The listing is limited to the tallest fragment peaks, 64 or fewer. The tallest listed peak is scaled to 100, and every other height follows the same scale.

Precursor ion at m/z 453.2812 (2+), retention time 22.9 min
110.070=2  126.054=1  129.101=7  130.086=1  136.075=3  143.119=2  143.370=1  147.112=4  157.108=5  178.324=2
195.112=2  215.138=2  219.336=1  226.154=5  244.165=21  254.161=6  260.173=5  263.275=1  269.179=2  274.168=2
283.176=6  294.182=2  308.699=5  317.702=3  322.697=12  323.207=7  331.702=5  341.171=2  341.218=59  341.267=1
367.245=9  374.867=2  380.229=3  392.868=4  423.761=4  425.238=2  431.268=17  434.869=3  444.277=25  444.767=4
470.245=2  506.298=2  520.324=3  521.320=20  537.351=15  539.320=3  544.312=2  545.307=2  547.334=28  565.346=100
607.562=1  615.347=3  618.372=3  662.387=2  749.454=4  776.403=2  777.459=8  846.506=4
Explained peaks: 147.112 (y1) | 244.165 (y2) | 341.218 (y3) | 539.320 (y5) | 749.454 (y7) | 254.161 (b2) | 367.245 (b3) | 565.346 (b5) | 283.176 (b5++) | 331.702 (b6++) | 380.229 (b7++) | 129.101 (y1-H2O) | 130.086 (y1-NH3) | 226.154 (y2-H2O) | 323.207 (y3-H2O) | 425.238 (y4-NH3) | 317.702 (y6-H2O++) | 547.334 (b5-H2O) | 274.168 (b5-H2O++) | 322.697 (b6-H2O++) | 537.351 (a5) | 444.277 (p-H2O++) | 444.767 (p-NH3++) | 195.112 (internal PP) | 506.298 (internal PLPTP)
Putative IDs:
#1 RPLPTPPK (prob. 0.99)
Molecular formula: C42H72N12O10
Calculated monoisotopic mass: 904.5494 Da
Intensity explained: 73%
Neutral mass: 904.548 Da
Stretches of unproven order: P4-T5

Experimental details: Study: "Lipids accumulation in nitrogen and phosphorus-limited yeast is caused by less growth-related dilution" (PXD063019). Species in the dataset: Yarrowia lipolytica and Rhodotorula toruloides. Sample conditions: strain: IFO0880; material: cells; method: label-free data-dependent acquisition, Orbitrap Fusion Lumos. Digestion: trypsin. Fragmentation = HCD.